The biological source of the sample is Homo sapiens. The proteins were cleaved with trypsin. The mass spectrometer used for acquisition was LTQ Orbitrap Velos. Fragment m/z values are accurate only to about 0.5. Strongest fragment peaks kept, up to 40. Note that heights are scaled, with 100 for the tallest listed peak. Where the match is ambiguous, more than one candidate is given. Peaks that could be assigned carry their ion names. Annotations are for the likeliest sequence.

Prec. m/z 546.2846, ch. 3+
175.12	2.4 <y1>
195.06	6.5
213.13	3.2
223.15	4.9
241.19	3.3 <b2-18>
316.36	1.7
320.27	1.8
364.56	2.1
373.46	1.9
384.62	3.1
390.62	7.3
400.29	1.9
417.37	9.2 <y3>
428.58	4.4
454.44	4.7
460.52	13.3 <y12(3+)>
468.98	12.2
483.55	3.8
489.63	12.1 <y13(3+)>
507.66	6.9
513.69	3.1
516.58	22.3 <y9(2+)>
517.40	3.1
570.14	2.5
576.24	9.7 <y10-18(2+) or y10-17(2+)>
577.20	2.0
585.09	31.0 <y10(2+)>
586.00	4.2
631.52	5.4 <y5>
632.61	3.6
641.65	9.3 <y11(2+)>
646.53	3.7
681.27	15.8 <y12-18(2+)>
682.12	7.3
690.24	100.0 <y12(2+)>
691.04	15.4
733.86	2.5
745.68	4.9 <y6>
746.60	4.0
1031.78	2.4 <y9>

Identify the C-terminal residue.
Arginine, symbol R.

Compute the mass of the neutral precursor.
A neutral mass of 1635.832 Da follows from (m/z − 1.00728) × 3.

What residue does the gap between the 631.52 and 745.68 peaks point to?
Here the gap is 114.16, a match for asparagine (N) with its residue mass of 114.04.

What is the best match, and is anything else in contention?
1. [Acetyl]-ESPLHGTQNTINKR - 85%